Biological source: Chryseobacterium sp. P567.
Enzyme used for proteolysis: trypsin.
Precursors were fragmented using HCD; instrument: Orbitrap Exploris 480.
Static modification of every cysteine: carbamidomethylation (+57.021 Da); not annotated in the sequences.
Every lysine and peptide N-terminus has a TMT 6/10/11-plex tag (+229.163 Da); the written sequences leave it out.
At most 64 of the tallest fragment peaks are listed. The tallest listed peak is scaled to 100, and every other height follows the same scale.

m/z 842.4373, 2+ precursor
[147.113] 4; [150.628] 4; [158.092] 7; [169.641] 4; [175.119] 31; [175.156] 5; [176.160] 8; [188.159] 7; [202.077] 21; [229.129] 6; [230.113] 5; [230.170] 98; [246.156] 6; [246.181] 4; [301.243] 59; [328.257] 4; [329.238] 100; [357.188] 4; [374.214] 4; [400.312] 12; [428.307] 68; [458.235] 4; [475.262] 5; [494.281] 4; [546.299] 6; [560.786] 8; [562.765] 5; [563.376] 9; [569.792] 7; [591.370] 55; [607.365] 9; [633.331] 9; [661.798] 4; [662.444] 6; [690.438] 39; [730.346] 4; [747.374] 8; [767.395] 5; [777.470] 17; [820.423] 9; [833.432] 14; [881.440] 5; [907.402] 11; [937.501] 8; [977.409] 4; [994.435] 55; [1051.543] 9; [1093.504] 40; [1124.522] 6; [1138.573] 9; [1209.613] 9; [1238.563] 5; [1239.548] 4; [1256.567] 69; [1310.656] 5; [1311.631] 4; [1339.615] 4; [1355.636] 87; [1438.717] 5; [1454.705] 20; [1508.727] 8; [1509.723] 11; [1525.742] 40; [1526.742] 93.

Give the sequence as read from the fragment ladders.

Precursor: m/z 842.4373; charge: 2+; neutral mass: 1682.860 Da.

y series, C-terminal residue first, counted from water plus a proton (19.018):
y1 175.119: +156.101 = R
y2 246.156: +71.037 = A
y3 374.214: +128.058 = Q
y4 475.262: +101.048 = T
y5 546.299: +71.037 = A
y6 633.331: +87.032 = S
y7 747.374: +114.043 = N
y8 907.402: +160.028 = C(+57.02)
y9 994.435: +87.033 = S
y10 1093.504: +99.069 = V
y11 1256.567: +163.063 = Y
y12 1355.636: +99.069 = V
Interval from the last y ion to the full peptide (MH+): 328.23 = V with the terminal +229.16

b ions read from the N-terminal end; the starting point is a proton (1.007):
b1 329.238: +328.231 = V with the terminal +229.16
b2 428.307: +99.069 = V
b3 591.370: +163.063 = Y
b4 690.438: +99.068 = V
b5 777.470: +87.032 = S
b6 937.501: +160.031 = C(+57.02)
b7 1051.543: +114.042 = N
b8 1138.573: +87.030 = S
b9 1209.613: +71.040 = A
b10 1310.656: +101.043 = T
b11 1438.717: +128.061 = Q
From the last b ion to the whole peptide (MH+, less water): 227.14 = perhaps A + R, or L/I + N, or Q + V (order unknown)

The peptide in the match is VVYVSCNSATQAR, at 1682.861 Da by calculation.

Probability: 0.99
Explained peaks: 158.092: y1-NH3, 175.119: y1, 229.129: y2-NH3, 230.113: int(TQ), 230.170: whole tag, 246.156: y2, 301.243: a1, 329.238: b1, 357.188: y3-NH3, 374.214: y3, 400.312: a2, 428.307: b2, 458.235: y4-NH3, 475.262: y4, 546.299: y5, 563.376: a3, 591.370: b3, 633.331: y6, 662.444: a4, 690.438: b4, 730.346: y7-NH3, 747.374: y7, 777.470: b5, 833.432: prec-H2O^2, 907.402: y8, 937.501: b6, 977.409: y9-NH3, 994.435: y9, 1051.543: b7, 1093.504: y10, 1138.573: b8, 1209.613: b9, 1238.563: y11-H2O, 1239.548: y11-NH3, 1256.567: y11, 1310.656: b10, 1355.636: y12, 1438.717: b11